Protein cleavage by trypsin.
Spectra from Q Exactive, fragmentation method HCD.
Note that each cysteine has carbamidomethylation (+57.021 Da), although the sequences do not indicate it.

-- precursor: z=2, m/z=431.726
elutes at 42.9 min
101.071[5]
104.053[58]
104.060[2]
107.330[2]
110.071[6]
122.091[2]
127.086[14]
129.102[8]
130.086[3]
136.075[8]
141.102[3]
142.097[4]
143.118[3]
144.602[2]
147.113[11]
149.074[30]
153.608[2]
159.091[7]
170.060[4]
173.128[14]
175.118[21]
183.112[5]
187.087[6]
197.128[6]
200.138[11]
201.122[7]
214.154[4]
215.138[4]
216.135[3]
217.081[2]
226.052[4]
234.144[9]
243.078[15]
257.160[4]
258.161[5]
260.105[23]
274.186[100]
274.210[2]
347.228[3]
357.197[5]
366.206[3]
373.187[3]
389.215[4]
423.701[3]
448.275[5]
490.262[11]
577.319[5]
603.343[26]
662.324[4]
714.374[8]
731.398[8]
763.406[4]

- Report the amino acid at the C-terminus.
  That is arginine (R).

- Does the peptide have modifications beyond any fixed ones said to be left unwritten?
  No, nothing to report.

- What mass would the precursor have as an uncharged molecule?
  It comes to 861.437 Da, via (m/z − 1.00728) × 2.

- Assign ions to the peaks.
  175.118 is y1 +R; 274.186 is y2 +V; 389.215 is y3 +D; 490.262 is y4 +T; 603.343 is y5 +I; 731.398 is y6 +Q; 366.206 is y6(2+); 260.105 is b2 +MQ; 373.187 is b3 +I; 257.160 is y2-17; 714.374 is y6-17; 357.197 is y6-18(2+); 243.078 is b2-17; 197.128 is int IT-18; 215.138 is int IT; 217.081 is int TD; 101.071 is Q immonium; 104.053 is M immonium

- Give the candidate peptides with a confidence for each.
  {"MQITDVR": "99%"}

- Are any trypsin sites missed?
  No.

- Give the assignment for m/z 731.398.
  Ion: y6. m/z: 731.398. Corresponds to the last 6 residues (QITDVR), charge 1+.